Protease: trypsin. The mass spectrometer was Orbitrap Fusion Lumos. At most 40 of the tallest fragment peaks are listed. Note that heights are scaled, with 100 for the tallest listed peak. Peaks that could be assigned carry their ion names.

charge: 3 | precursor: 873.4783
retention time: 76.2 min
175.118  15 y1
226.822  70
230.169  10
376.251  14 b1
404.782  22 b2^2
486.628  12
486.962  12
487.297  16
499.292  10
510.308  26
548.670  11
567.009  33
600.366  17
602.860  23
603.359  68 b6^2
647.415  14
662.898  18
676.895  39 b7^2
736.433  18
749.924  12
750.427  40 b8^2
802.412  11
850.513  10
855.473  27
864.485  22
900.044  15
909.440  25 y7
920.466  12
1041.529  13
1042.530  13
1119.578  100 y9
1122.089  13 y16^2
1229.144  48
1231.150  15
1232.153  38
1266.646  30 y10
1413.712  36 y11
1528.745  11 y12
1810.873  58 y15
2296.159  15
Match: [TMTpro]-AK[TMTpro]PGQDFFPLTVNYQER [near certain]
PTMs: a TMTpro tag on the N-terminus and a TMTpro tag on K2
Mass error: -0.7 ppm
Matched intensity: 47%
Bonds covered: 8 of 16
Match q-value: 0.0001
Neutral mass: 2617.413 Da